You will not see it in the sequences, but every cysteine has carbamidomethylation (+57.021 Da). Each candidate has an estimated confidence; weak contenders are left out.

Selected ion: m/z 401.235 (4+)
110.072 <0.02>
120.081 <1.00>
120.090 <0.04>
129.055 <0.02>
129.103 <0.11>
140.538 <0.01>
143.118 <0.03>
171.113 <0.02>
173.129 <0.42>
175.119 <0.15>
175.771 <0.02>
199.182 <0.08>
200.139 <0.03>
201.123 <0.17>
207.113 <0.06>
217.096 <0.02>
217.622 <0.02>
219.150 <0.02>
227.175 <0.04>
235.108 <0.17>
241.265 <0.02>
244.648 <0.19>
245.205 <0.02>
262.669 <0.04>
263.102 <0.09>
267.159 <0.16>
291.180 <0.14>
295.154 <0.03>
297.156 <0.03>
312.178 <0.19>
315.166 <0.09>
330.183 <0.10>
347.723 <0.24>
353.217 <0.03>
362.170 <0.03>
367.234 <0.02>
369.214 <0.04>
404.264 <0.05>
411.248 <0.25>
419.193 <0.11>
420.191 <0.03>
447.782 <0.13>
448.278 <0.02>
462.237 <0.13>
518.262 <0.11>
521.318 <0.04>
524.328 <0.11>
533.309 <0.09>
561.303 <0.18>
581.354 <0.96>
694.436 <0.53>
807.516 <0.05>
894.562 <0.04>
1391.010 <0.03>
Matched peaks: y1 (175.119); y2 (312.178); y3 (411.248); y4 (524.328); y4++ (262.669); y5 (581.354); y5++ (291.180); y6 (694.436); y6++ (347.723); y7 (807.516); y7++ (404.264); y8 (894.562); y8++ (447.782); y9++ (521.318); b2 (200.139); b3 (315.166); b4 (462.237); b5 (561.303); y2-NH3 (295.154); b3-H2O (297.156); a5 (533.309); internal LG-CO (143.118); internal LG (171.113); internal SL-CO (173.129); internal LL-CO (199.182); internal SL (201.123); internal FS-CO (207.113); internal FS-H2O (217.096); internal LL (227.175); internal FS (235.108); internal DF (263.102); internal DFV (362.170); H immonium (110.072); F immonium (120.081)
Potential peptides:
  AKDFVFSLLGLVHR | 99%
Modifications: none; Formula: C76H120N20O18; Explained intensity: 83%; Cleavages seen: 12 of 13; Measured neutral mass: 1600.911 Da

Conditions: Sample origin: Homo sapiens. Digestion enzyme: trypsin. The experiment used HCD for fragmentation.